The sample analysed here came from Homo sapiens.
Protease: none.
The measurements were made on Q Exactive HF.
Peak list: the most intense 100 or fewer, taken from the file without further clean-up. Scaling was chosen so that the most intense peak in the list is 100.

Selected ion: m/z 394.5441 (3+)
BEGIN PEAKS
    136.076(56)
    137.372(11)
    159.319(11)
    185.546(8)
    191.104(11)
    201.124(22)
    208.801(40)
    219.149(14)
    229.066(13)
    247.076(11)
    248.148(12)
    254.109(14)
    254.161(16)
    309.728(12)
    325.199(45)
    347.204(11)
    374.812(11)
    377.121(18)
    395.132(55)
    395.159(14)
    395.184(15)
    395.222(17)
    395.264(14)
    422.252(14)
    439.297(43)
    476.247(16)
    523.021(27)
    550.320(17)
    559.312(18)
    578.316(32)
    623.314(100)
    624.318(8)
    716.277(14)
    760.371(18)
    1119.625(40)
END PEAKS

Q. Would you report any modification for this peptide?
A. No reportable modification.

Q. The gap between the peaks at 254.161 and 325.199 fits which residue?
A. The interval measures 71.038 and matches alanine (A), residue mass 71.037.

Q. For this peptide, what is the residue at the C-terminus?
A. Alanine, symbol A.

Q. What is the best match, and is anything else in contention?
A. RPAPHFERTA
Confidence: very strong

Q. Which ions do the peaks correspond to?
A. 191.10 y2, 254.16 b2, 325.20 b3, 347.20 y3, 422.25 b4, 476.25 y4, 559.31 b5, 623.31 y5, 624.32 y5 iso1, 760.37 y6

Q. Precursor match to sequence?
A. That is an error of +0.3 ppm, since the calculated m/z is 394.5440.